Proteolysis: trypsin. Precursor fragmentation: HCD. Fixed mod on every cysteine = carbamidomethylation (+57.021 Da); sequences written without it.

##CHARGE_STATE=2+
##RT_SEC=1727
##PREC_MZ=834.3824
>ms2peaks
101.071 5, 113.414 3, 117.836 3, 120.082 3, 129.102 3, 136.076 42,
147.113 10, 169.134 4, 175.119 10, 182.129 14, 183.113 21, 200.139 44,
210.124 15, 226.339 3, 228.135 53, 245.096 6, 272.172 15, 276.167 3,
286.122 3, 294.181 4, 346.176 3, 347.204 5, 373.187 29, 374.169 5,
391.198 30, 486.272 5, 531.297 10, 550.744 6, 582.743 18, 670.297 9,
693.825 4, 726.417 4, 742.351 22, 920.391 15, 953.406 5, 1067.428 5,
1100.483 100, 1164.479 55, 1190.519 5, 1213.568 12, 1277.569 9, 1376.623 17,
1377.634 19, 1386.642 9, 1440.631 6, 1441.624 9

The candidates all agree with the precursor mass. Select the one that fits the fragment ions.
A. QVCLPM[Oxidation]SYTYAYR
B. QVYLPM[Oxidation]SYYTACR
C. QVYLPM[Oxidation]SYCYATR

C

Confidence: 99%
Annotation:
mz,ion
101.071,a1
136.076,imm. Y
175.119,y1
200.139,a2
210.124,b2-18
228.135,b2
245.096,internal PM[Oxidation]
276.167,y2
347.204,y3
373.187,b3-18
374.169,b3-17
391.198,b3
486.272,b4-18
550.744,y9-64^2
582.743,y9^2
670.297,y5
920.391,y7
1067.428,y8
1100.483,y9-64
1164.479,y9
1213.568,y10-64
1277.569,y10
1376.623,y11-64
1377.634,y11-64 iso1
1440.631,y11
1441.624,y11 iso1